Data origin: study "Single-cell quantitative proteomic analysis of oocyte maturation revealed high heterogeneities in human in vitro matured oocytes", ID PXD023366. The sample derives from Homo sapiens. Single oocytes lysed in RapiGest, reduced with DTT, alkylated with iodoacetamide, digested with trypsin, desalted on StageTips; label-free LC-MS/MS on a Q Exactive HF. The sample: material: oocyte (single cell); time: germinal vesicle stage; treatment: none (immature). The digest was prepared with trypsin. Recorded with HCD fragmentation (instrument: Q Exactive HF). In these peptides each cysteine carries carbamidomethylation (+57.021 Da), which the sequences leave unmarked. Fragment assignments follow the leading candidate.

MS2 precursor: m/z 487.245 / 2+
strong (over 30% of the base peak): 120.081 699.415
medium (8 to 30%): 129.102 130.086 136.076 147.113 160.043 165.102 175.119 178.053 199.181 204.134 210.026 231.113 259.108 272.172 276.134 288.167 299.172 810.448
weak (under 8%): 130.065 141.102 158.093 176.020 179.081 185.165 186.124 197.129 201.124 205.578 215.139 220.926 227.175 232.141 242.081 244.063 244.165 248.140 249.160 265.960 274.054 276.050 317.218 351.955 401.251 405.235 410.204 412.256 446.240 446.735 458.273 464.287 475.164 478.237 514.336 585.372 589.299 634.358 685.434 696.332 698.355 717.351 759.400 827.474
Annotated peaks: {"147.11": "y1 +K", "204.13": "y2 +G", "317.22": "y3 +L", "464.29": "y4 +F", "698.36": "y6 +SM[+15.9949]", "276.13": "b2 +QF", "129.10": "y1-H2O", "130.09": "y1-NH3", "186.12": "y2-H2O", "634.36": "y6-CH4SO", "259.11": "b2-NH3", "248.14": "a2", "478.24": "precursor-H2O^2", "120.08": "imm F"}
Peptide call: QFSM[+15.9949]FLGK
Reliability: confident, 99%
Other contenders: none
Mods: oxidation on M4 | Molecular formula: C45H68N10O12S | Monoisotopic mass: 972.4739 Da | Matched intensity: 37% | Cleavages seen: 5 of 7 | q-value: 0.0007